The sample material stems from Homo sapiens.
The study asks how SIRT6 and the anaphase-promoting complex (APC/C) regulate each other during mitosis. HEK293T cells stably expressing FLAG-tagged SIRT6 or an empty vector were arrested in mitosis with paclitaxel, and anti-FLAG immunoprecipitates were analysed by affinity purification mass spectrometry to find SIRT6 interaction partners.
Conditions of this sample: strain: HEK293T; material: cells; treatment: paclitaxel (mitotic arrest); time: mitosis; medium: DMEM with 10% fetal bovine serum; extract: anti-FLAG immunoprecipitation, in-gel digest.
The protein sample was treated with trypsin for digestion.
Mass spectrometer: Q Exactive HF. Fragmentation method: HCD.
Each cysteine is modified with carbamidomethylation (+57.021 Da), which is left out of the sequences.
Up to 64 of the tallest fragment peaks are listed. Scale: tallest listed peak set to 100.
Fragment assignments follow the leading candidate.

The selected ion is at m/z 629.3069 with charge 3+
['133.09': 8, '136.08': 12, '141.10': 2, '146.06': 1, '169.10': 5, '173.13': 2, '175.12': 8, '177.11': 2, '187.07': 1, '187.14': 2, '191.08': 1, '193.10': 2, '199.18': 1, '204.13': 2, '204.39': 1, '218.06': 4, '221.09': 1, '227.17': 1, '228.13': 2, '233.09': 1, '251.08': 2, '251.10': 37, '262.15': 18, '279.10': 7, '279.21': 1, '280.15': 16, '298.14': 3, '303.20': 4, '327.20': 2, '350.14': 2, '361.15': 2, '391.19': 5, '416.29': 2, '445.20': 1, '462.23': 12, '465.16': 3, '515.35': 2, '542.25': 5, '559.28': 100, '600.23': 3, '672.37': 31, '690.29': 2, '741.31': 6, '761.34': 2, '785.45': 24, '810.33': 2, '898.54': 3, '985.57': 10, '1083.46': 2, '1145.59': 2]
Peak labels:
175.12	y1 +R
262.15	y2 +S
391.19	y3 +E
462.23	y4 +A
559.28	y5 +P
280.15	y5²⁺
672.37	y6 +L
785.45	y7 +L
898.54	y8 +L
985.57	y9 +S
1145.59	y10 +C
279.10	b2 +DY
465.16	b4 +EG
741.31	b6 +YL
445.20	y4-NH3
542.25	y5-NH3
251.10	a2
141.10	PA-CO internal
169.10	PA internal
187.07	EG internal
193.10	GY-CO internal
199.18	LL-CO internal
221.09	GY internal
227.17	LL internal
298.14	PAE internal
350.14	YEG internal
361.15	LCS internal
136.08	imm. Y
Interpretation: DYEGYLCSLLLPAESR
Estimated confidence: high
Chemical formula: C83H128N20O28S
Backbone bonds with an ion: 12 of 15
Order not fixed by the main ion series: D1-Y2, E3-G4, Y5-L6